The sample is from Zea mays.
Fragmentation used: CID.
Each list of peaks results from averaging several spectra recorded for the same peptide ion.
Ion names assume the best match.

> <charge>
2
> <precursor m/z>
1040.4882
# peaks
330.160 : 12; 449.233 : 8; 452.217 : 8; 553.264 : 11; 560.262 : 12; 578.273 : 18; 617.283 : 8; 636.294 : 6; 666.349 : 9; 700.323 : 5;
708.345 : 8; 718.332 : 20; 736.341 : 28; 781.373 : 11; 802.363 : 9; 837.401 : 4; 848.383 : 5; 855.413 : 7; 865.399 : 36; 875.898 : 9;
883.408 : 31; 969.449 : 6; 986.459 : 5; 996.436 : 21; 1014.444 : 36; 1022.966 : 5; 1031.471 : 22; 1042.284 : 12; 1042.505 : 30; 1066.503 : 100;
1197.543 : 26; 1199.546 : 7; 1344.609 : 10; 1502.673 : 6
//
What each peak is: 330.160 is b3; 452.217 is y4; 553.264 is y5; 560.262 is b5-H2O; 578.273 is b5; 617.283 is b6-H2O; 666.349 is y6; 708.345 is a7; 718.332 is b7-H2O; 736.341 is b7; 781.373 is y7; 802.363 is y15++; 855.413 is a8; 865.399 is b8-H2O; 875.898 is y16++; 883.408 is b8; 969.449 is y9; 986.459 is a9; 996.436 is b9-H2O; 1014.444 is b9; 1031.471 is precursor-H2O++; 1066.503 is y10; 1197.543 is y11; 1344.609 is y12; 1502.673 is y14
Candidate: TDLFTGTFMPSTDLTGGYR
Estimated confidence: 99%
Mods: none; Formula: C92H138N22O31S; Explained intensity: 85%